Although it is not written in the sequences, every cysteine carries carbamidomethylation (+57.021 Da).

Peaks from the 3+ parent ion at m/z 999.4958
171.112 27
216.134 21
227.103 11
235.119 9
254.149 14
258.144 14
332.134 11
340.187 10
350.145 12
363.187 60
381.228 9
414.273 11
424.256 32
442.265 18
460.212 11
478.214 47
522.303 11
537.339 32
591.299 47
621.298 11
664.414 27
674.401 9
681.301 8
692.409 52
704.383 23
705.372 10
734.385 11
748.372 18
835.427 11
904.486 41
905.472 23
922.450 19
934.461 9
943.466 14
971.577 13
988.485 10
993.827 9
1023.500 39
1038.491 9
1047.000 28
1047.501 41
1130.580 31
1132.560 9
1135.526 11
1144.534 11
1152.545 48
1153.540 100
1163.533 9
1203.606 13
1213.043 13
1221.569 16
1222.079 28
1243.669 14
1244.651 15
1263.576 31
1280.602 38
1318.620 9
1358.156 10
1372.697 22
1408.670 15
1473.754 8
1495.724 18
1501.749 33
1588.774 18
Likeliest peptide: AVLGTIHPDPEIEESKQETSMILDSEK, very strong
PTMs: none
Molecular formula: C128H210N32O48S
Monoisotopic mass: 2995.4696 Da
Error: -1.3 ppm
Matched intensity: 76%
Backbone bonds with an ion: 19 of 26
Protein's organism: Homo sapiens
Precursor neutral mass: 2995.466 Da
Stretches of unproven order: A1-V2, L3-T5, P8-D9, P10-E11, S25-K27
What each peak is:
- 363.19: y3
- 478.21: y4
- 591.30: y5
- 704.38: y6
- 835.43: y7
- 922.45: y8
- 1023.50: y9
- 1152.55: y10
- 1280.60: y11
- 1495.72: y13
- 748.37: y13^2
- 1047.00: y18^2
- 1221.57: y21^2
- 171.11: b2
- 442.27: b5
- 692.41: b7
- 904.49: b9
- 1130.58: b11
- 1243.67: b12
- 1372.70: b13
- 1501.75: b14
- 1588.77: b15
- 1203.61: b22^2
- 258.14: y2-H2O
- 1135.53: y10-NH3
- 1263.58: y11-NH3
- 1038.49: y18-NH3^2
- 1144.53: y20-NH3^2
- 1213.04: y21-NH3^2
- 424.26: b5-H2O
- 537.34: b6-H2O
- 674.40: b7-H2O
- 414.27: a5
- 664.41: a7
- 1473.75: a14
- 993.83: p-NH3^3
- 216.13: internal SK
- 227.10: internal PE
- 235.12: internal HP
- 340.19: internal PEI
- 350.15: internal HPD
- 1047.50: y18^2 iso1
- 1222.08: y21^2 iso1

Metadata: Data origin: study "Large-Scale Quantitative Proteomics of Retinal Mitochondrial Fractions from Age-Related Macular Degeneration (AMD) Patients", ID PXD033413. The material is from Homo sapiens. Experimental condition: material: retinal pigment epithelium, organelle-enriched fraction; clinical group: no AMD (Minnesota Grading System stage 1). Cleaved with trypsin. The instrument used was Orbitrap Fusion Lumos.